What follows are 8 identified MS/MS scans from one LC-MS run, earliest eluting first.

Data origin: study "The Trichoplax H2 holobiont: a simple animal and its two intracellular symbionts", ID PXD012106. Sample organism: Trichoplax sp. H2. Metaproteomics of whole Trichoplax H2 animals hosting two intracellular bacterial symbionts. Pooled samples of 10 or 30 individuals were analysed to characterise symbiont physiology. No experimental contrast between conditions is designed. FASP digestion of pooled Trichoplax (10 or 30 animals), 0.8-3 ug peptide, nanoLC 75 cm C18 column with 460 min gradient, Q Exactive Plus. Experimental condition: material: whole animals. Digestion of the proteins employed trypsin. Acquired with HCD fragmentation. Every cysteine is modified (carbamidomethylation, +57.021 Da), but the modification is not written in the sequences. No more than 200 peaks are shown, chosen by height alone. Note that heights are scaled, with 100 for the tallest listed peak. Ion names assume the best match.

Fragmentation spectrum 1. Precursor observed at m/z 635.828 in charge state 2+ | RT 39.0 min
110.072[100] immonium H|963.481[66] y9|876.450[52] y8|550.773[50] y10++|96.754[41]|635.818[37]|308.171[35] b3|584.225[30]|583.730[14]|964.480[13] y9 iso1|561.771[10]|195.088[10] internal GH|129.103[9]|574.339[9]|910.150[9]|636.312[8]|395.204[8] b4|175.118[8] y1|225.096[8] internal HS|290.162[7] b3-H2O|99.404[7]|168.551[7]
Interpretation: IGHSSNTAIQSR
Estimated confidence: 0.90

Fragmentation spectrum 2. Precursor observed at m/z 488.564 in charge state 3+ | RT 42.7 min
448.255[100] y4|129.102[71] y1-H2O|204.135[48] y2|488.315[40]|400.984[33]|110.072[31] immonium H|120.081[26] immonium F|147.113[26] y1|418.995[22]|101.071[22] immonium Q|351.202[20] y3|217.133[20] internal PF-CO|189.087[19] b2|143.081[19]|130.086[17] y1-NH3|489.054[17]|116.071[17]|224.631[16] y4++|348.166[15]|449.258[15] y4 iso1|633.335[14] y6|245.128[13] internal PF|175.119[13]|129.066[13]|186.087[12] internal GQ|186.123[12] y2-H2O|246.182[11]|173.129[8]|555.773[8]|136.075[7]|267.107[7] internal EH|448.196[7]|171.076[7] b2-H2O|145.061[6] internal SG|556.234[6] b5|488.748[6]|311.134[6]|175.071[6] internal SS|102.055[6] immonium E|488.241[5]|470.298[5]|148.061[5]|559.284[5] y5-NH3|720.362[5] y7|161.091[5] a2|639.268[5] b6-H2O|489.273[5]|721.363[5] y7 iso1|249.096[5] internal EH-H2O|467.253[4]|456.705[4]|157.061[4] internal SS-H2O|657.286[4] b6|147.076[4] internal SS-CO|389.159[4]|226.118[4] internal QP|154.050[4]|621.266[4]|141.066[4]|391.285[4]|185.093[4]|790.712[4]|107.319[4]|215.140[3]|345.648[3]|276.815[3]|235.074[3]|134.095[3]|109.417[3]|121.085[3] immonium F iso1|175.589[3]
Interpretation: STEHTTSSGQPFGK
Estimated confidence: 0.99

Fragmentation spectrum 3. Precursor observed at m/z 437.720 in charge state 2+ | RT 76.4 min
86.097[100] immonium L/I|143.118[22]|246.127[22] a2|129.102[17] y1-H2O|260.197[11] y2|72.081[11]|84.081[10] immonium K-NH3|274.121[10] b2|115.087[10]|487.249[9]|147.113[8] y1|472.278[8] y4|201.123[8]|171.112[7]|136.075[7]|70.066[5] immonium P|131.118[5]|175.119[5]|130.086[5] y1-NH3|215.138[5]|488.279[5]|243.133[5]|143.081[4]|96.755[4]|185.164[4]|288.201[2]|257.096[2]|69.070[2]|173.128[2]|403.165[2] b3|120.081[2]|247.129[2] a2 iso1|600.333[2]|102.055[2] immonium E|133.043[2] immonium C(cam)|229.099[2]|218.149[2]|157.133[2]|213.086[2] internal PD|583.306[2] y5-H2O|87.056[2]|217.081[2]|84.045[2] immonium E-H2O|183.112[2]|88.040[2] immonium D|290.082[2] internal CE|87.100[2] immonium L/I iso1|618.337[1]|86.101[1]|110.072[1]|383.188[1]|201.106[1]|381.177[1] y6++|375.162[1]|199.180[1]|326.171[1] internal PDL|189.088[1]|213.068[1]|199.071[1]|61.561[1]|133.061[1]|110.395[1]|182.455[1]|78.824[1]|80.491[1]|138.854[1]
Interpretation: ICEPDLK
Estimated confidence: 0.95

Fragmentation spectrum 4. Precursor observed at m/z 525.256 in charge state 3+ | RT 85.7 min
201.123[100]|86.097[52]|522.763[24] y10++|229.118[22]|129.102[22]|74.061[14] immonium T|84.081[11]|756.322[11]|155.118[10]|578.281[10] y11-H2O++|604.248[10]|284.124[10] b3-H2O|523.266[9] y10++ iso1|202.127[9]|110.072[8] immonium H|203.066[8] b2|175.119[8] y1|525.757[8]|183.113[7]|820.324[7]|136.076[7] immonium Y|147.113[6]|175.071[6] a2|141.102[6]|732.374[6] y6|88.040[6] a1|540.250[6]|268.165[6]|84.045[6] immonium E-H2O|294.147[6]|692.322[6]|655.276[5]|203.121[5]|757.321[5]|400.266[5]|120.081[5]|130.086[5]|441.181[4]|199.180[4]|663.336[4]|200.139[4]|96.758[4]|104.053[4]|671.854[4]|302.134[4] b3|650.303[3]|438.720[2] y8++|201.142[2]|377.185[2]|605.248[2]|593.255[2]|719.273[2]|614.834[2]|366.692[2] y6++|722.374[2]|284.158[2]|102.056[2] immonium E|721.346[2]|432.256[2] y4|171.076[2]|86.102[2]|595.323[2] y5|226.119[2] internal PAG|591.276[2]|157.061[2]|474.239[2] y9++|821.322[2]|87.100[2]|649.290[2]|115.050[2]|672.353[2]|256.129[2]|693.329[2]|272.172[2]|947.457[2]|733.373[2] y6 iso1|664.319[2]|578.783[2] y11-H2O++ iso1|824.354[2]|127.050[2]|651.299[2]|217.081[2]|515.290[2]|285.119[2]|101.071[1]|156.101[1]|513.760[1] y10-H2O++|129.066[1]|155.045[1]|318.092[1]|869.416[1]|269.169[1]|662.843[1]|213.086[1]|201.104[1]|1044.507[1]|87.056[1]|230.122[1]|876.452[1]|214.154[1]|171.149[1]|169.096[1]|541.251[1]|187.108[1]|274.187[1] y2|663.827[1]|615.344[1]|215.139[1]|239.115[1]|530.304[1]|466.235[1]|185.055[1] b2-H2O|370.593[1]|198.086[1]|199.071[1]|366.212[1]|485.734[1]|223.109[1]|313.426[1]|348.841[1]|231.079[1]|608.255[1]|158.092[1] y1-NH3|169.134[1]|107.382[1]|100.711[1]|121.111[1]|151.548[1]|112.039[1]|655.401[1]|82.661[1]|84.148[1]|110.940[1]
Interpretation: DSVVEPAGSHYGTVR
Estimated confidence: 0.99
Likely co-fragmented peptide: DLTDYM(ox)M(ox)K [z=2] - 147.113 y1; 229.118 b2; 294.147 y2; 441.181 y3; 604.248 y4; 608.255 b5; 719.273 y5; 820.324 y6

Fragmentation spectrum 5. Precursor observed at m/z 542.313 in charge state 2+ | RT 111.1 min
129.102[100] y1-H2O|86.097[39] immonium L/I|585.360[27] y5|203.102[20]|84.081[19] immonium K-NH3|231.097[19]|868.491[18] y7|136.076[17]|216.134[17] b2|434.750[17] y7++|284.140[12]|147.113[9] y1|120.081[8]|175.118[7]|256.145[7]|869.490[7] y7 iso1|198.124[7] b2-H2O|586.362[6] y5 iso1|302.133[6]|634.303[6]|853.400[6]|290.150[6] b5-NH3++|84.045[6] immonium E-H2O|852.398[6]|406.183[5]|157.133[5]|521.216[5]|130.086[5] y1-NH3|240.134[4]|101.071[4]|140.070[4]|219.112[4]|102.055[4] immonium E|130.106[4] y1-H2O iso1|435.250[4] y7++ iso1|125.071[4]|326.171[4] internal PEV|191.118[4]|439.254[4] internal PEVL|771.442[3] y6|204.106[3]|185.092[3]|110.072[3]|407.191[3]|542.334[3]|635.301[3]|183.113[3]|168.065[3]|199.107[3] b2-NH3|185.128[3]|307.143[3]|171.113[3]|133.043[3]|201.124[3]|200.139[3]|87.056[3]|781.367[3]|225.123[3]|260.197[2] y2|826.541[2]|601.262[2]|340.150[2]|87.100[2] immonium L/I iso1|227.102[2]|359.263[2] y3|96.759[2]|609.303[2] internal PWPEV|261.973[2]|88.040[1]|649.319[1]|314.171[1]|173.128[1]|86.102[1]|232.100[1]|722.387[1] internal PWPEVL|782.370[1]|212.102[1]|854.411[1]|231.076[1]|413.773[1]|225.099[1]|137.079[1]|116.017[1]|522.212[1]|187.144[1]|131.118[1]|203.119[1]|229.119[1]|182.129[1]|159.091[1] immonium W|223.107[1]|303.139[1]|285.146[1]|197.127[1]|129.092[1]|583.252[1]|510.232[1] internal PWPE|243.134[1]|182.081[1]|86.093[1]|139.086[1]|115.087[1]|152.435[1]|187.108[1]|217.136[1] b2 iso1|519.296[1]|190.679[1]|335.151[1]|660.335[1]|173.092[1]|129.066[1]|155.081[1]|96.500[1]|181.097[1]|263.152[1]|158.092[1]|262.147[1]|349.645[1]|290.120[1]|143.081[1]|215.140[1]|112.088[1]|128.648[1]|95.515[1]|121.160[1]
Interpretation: SKPWPEVLK
Estimated confidence: 0.99

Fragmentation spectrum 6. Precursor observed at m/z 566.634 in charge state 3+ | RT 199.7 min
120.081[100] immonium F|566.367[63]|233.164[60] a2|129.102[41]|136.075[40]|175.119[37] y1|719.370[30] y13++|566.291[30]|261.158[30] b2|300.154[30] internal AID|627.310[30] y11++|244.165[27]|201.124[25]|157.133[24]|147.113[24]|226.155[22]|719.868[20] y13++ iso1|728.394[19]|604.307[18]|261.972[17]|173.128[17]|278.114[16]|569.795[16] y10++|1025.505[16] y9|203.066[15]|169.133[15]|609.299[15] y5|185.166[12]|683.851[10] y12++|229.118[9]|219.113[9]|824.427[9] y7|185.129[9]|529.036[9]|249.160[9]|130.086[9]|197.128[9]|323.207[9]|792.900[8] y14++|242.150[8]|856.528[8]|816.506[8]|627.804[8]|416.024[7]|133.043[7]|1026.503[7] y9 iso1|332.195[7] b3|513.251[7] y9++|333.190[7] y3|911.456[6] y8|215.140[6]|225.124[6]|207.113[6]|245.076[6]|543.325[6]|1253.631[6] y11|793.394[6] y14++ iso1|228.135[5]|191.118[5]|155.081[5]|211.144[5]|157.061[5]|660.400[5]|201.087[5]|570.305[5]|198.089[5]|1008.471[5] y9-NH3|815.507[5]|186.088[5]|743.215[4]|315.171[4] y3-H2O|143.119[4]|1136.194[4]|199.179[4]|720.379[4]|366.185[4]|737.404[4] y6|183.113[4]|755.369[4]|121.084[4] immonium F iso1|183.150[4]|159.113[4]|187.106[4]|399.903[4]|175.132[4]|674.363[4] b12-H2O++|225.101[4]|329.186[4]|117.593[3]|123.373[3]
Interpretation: IFAIDINSSKFESAR
Estimated confidence: 0.99

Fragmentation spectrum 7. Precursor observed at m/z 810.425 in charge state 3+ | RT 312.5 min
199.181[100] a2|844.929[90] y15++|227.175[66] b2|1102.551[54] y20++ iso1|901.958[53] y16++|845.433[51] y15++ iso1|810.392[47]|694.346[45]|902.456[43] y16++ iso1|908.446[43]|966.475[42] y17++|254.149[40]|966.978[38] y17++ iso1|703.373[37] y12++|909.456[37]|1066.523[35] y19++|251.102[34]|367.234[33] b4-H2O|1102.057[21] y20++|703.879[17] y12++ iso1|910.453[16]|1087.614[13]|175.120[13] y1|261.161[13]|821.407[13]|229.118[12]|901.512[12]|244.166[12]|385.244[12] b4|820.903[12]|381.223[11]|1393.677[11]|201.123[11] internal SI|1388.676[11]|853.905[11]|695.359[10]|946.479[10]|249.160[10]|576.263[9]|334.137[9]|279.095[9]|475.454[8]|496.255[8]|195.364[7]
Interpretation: IIASIENPADVCVLSARPYGQR
Estimated confidence: 0.90

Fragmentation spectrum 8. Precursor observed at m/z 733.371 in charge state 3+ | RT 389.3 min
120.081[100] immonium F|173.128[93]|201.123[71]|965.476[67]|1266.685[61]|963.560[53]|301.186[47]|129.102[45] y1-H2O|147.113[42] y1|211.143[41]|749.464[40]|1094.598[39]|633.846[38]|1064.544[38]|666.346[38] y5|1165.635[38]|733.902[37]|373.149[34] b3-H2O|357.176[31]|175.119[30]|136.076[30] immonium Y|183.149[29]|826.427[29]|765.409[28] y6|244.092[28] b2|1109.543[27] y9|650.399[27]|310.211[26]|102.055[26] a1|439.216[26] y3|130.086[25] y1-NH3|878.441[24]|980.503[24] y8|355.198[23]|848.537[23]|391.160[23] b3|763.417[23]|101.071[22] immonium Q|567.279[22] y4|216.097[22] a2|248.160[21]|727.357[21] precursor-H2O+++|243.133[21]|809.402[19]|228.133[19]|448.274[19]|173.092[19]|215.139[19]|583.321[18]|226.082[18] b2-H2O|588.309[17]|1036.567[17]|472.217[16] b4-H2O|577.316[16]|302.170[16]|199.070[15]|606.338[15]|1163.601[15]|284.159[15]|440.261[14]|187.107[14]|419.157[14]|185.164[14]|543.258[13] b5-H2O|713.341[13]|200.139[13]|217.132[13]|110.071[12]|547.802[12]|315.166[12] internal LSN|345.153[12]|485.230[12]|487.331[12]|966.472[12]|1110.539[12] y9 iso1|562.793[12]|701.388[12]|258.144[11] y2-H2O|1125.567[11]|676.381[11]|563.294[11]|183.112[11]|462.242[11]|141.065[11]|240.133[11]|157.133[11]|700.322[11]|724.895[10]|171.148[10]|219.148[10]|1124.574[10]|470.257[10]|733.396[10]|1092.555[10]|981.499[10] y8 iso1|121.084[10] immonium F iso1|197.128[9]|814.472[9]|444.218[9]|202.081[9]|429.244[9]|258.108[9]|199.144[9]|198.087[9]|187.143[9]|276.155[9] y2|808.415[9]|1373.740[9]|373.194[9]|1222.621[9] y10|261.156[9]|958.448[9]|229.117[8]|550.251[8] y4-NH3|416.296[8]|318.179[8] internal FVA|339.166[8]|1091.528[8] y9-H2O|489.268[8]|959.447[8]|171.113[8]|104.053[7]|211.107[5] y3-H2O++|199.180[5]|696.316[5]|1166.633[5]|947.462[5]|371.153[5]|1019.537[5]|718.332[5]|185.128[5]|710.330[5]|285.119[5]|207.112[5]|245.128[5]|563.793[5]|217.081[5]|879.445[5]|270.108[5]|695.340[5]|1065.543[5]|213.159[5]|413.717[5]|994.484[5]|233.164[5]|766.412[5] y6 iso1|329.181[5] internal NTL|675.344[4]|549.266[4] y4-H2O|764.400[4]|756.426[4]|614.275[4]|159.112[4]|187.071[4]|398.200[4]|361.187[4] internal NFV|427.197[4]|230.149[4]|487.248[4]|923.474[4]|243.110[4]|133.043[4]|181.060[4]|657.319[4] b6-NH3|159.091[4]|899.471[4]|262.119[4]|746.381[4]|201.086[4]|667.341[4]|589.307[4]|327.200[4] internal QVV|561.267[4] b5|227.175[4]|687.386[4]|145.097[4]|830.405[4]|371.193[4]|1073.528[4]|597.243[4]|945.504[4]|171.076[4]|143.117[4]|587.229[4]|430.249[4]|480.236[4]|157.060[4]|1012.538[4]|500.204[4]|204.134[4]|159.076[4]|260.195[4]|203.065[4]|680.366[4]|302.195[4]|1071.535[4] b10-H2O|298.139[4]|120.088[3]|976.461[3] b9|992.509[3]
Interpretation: ENFVALSNTLESQVVQYEK
Estimated confidence: 0.99
Likely co-fragmented peptide: IENIQEVPLVVSDSVESITK [z=3] - 243.133 b2; 248.160 y2; 357.176 b3; 448.274 y4; 470.257 b4; 577.316 y5; 676.381 y6; 763.417 y7; 826.427 b7; 878.441 y8; 965.476 y9; 1036.567 b9; 1064.544 y10; 1373.740 y13